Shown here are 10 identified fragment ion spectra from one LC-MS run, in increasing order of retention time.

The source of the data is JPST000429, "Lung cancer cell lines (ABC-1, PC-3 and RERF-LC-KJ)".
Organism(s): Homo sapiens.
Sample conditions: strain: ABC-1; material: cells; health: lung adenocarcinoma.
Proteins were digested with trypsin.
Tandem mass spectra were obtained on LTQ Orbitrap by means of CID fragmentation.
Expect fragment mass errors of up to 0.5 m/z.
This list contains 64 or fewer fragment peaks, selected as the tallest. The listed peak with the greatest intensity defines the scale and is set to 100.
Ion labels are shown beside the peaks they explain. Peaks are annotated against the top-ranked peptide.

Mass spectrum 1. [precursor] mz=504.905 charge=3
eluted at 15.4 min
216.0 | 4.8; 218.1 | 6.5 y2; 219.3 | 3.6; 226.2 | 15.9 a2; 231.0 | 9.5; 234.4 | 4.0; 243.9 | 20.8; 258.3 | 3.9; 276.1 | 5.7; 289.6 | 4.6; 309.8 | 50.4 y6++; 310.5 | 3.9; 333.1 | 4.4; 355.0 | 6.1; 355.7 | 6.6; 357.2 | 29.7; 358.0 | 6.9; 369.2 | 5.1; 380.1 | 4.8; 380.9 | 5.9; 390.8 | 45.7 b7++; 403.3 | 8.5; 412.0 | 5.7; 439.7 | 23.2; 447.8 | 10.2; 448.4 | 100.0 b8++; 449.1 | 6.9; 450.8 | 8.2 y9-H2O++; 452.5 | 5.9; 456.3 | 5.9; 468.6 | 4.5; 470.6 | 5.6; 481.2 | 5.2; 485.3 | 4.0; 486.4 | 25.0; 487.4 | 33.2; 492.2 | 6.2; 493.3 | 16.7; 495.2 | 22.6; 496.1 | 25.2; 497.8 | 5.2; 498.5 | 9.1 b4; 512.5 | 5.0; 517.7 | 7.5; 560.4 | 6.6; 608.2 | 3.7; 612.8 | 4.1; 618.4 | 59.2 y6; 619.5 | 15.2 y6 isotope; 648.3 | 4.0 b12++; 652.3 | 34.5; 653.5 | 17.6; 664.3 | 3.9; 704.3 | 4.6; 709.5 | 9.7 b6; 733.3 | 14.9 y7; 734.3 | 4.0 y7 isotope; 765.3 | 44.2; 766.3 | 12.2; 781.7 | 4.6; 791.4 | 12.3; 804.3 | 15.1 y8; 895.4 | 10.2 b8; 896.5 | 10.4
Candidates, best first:
1) RPEDPNADPSSEAK (90%)
Backbone bonds with an ion: 5 of 13 | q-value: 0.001 | Protein match: Melanophilin (MLPH, Q9BV36) | Residues: 526-539 | Measured neutral mass: 1511.693 Da

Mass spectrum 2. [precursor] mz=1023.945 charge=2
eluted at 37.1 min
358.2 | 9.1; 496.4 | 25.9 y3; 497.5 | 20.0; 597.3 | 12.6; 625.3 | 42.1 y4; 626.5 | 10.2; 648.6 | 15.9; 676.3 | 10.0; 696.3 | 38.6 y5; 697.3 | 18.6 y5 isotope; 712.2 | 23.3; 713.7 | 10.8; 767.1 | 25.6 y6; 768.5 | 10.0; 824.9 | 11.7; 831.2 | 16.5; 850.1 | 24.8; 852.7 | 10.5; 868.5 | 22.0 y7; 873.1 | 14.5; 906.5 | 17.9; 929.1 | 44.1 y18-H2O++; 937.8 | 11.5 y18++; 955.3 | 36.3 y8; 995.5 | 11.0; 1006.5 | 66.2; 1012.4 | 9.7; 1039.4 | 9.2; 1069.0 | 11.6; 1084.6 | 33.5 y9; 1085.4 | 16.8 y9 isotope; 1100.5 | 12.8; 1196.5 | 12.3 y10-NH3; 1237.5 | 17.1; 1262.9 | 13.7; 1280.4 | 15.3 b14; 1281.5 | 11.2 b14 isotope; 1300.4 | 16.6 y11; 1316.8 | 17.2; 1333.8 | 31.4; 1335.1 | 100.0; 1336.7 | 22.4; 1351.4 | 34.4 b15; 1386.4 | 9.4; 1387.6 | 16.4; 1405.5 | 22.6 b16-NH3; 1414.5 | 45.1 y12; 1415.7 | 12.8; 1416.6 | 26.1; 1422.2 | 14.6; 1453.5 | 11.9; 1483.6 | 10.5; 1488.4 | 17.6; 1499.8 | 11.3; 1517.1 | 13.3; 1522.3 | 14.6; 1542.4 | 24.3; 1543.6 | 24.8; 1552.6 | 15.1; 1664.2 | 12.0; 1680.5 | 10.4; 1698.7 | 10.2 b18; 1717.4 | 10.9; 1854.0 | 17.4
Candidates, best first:
1) ATGTSSGANSEESTAAEFC[+71.0371]R (90%)
Protein match: Stromal interaction molecule 1 (STIM1, Q13586) | Residues: 31-50 | Measured neutral mass: 2045.875 Da

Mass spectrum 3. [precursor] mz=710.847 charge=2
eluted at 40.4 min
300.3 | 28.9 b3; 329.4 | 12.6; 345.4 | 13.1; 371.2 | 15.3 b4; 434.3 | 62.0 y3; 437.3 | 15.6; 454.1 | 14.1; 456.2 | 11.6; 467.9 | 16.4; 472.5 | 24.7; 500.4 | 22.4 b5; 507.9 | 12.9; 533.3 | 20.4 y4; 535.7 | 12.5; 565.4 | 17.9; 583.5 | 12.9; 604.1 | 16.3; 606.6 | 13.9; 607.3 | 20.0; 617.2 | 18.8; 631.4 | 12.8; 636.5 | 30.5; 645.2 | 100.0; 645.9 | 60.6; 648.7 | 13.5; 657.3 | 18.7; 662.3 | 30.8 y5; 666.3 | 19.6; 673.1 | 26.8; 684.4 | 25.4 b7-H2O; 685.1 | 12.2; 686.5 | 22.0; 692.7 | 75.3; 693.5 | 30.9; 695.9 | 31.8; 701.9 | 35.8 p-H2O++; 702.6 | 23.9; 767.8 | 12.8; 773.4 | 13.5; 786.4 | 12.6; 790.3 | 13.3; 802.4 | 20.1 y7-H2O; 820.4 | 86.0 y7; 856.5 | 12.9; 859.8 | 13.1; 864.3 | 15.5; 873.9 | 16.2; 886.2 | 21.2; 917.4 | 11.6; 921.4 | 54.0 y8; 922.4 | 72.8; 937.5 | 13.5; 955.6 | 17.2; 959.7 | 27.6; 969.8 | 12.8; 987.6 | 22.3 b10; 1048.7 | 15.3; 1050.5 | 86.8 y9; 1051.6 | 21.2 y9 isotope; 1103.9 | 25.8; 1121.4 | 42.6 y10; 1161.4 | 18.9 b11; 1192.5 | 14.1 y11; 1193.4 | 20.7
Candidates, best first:
1) MPAAETTGEVC[+71.0371]LK (90%)
Protein match: von Willebrand factor A domain-containing protein 5A (VWA5A, O00534) | Residues: 507-519 | Measured neutral mass: 1419.679 Da

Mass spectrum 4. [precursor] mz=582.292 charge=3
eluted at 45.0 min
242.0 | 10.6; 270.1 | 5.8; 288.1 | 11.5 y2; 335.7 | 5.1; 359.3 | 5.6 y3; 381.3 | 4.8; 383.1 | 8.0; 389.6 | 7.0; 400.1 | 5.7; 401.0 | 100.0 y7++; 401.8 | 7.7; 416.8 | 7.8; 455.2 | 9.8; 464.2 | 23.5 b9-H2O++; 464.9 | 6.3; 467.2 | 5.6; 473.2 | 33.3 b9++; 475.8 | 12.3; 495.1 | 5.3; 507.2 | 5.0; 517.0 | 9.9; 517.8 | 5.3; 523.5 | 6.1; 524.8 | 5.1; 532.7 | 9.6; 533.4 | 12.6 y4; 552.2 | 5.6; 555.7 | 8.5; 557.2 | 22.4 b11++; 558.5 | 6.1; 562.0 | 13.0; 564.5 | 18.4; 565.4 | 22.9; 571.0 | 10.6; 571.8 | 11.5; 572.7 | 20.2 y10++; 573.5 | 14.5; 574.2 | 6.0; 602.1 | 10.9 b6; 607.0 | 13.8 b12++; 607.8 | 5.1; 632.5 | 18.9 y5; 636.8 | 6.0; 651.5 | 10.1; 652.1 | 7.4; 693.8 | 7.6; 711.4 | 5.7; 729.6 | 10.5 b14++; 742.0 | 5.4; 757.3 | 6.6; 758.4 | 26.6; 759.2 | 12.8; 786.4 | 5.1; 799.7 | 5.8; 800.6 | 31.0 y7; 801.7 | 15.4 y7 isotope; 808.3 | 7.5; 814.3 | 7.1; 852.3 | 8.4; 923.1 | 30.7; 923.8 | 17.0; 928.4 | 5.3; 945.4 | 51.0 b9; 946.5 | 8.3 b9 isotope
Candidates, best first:
1) AGDKDDITEPAVC[+71.0371]ALR (90%)
Protein match: Junction plakoglobin (JUP, P14923) | Residues: 445-460 | Measured neutral mass: 1743.854 Da

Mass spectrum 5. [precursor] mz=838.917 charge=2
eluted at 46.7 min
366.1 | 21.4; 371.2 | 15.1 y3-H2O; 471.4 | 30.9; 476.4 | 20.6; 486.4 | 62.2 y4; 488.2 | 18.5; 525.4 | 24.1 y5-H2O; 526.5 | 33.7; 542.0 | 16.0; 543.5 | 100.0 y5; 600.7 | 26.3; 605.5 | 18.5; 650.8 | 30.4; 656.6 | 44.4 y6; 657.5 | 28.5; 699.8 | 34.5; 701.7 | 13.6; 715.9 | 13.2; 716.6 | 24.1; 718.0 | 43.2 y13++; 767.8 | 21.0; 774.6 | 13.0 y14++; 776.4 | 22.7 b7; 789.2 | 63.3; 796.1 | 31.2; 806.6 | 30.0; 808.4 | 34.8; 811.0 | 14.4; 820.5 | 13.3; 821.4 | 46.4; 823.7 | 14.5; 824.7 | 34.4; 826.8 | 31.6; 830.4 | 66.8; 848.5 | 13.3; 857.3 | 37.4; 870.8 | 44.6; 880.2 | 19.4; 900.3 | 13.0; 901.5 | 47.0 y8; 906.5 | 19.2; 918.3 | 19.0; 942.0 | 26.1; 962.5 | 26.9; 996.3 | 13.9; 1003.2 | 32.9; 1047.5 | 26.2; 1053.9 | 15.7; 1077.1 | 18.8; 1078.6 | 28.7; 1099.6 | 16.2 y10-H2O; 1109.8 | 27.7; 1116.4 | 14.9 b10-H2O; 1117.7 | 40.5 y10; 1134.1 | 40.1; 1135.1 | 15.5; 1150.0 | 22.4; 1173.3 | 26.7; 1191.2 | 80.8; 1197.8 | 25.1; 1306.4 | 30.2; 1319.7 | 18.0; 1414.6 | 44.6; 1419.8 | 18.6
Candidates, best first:
1) EIESTDTAC[+71.0371]IGPTLR (90%)
Protein match: Exocyst complex component 6B (EXOC6B, Q9Y2D4) | Residues: 24-38 | Measured neutral mass: 1675.819 Da

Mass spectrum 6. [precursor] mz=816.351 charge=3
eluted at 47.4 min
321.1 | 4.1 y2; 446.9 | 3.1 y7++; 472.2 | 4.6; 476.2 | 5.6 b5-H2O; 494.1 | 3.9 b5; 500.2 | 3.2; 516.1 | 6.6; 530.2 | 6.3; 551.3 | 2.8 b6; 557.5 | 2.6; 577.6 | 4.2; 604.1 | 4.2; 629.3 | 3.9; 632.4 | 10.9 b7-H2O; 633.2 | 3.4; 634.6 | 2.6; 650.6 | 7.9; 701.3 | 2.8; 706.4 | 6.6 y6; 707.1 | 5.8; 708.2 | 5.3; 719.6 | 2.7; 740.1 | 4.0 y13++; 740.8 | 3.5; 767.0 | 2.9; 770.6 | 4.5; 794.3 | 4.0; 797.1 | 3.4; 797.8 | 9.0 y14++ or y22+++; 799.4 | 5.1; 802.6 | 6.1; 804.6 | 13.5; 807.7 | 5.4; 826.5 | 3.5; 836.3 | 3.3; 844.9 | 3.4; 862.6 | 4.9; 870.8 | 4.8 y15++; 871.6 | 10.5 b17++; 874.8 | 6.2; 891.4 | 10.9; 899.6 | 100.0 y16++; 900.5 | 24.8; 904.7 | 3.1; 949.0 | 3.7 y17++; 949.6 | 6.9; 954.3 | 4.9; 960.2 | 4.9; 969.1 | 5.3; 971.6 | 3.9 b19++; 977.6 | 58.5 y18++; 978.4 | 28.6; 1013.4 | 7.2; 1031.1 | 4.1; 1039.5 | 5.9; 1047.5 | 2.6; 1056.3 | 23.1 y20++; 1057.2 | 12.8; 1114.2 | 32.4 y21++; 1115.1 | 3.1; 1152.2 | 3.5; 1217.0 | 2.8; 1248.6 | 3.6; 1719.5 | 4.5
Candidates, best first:
1) GYDSAGVGFDGGNDKDWEANAC[+71.0371]K (90%)
Protein match: Glutamine--fructose-6-phosphate aminotransferase [isomerizing] 1 (GFPT1, Q06210) | Residues: 34-56 | Measured neutral mass: 2446.031 Da

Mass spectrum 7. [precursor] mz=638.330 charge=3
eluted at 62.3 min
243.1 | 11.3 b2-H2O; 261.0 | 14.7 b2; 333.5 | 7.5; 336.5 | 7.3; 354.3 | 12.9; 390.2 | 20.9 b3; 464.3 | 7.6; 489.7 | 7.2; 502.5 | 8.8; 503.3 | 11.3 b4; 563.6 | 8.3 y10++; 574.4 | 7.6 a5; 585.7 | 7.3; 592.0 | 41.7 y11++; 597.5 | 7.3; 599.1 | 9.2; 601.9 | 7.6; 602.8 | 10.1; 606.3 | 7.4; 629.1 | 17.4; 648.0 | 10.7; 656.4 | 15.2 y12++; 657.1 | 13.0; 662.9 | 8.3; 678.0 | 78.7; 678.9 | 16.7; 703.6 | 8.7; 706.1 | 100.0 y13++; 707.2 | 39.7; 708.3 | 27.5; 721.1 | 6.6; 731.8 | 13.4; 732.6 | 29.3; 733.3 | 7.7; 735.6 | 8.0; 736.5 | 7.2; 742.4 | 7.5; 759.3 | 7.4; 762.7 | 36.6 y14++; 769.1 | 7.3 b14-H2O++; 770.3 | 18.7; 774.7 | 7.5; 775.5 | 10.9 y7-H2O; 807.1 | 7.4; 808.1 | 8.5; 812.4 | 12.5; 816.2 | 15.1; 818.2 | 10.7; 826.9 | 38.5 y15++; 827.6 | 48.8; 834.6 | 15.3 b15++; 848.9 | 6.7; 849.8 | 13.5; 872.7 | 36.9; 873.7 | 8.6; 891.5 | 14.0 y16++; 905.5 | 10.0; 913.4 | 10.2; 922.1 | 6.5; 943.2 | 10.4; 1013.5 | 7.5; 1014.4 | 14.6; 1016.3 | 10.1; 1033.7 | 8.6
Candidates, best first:
1) MEEIVEGC[+71.0371]TGALHILAR (90%)
Measured neutral mass: 1911.968 Da

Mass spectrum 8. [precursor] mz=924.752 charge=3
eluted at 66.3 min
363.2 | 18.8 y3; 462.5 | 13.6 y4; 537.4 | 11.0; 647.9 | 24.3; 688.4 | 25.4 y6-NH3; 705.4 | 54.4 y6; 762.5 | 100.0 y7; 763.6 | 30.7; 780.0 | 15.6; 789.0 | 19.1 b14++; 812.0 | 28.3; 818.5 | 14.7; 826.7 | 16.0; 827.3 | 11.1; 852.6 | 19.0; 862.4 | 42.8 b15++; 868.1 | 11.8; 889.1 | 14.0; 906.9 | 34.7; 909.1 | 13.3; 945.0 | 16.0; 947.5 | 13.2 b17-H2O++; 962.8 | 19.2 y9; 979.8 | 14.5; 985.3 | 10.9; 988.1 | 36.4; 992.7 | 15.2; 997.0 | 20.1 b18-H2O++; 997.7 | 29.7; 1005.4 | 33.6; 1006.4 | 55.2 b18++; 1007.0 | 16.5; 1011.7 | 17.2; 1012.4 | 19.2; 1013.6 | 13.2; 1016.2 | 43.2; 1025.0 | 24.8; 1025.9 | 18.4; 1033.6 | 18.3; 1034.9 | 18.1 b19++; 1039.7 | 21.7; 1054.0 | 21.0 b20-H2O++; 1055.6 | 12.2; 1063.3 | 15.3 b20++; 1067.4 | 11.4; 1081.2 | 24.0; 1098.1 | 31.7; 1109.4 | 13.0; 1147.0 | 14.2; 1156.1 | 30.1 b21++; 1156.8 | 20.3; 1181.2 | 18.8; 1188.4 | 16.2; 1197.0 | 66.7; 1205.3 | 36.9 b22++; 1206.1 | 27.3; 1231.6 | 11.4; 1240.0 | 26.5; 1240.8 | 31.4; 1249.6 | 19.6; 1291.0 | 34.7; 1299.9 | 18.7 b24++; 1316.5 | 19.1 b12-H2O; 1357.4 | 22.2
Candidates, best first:
1) ESGYC[+71.0371]TGHEPDSLEFSTVGGWVSTR (90%)
Protein match: Alkyldihydroxyacetonephosphate synthase, peroxisomal (AGPS, O00116) | Residues: 293-317 | Measured neutral mass: 2771.234 Da

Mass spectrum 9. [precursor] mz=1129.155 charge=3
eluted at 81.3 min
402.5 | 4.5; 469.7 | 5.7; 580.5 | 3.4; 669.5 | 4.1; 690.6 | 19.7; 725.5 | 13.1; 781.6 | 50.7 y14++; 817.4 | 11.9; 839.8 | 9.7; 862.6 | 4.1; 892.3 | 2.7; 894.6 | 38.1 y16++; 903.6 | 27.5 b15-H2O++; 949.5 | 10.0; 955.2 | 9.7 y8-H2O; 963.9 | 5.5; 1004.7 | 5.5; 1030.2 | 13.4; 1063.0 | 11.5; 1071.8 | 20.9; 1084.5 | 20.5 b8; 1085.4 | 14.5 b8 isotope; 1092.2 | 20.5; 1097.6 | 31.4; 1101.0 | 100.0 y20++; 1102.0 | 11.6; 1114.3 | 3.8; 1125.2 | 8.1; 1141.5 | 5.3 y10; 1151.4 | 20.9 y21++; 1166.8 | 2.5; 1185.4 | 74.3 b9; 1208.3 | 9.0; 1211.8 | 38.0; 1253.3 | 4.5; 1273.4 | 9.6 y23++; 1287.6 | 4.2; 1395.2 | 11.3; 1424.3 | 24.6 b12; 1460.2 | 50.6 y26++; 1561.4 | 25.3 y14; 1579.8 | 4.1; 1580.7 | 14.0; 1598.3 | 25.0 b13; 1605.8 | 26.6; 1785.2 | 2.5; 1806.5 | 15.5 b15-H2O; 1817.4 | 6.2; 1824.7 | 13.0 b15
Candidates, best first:
1) C[+71.0371]EYLMELMTPAAC[+71.0371]PEPPPEAPTEDDHDEL (90%)
Protein match: Glucosidase 2 subunit beta (PRKCSH, P14314) | Residues: 500-528 | Measured neutral mass: 3384.443 Da

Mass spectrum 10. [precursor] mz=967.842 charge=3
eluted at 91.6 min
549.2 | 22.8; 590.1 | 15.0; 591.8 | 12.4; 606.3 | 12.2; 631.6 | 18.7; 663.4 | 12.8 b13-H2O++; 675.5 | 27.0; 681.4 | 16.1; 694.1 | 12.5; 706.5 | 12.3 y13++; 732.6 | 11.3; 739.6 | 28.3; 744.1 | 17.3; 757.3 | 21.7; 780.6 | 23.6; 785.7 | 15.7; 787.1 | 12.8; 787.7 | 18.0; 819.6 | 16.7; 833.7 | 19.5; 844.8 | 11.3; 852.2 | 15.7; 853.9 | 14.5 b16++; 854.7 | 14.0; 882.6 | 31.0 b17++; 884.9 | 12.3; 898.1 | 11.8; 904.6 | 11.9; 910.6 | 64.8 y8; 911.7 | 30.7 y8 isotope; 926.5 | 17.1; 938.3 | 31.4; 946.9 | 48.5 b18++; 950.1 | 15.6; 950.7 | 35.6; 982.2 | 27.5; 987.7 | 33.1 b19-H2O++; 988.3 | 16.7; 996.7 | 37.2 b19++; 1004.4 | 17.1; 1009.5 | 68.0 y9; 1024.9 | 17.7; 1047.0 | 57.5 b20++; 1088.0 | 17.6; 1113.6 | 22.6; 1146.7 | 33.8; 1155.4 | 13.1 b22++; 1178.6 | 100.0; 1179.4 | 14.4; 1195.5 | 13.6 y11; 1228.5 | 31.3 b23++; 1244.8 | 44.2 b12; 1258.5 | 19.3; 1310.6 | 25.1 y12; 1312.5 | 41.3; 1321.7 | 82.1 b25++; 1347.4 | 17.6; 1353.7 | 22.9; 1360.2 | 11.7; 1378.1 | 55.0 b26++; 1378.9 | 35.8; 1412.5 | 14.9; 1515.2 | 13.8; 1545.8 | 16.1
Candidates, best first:
1) GPSIPGHPLQLFVFTDGEVTDTFSVIK (99%)
Backbone bonds with an ion: 12 of 26 | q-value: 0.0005 | Protein match: von Willebrand factor A domain-containing protein 5A (VWA5A, O00534) | Residues: 379-405 | Measured neutral mass: 2900.504 Da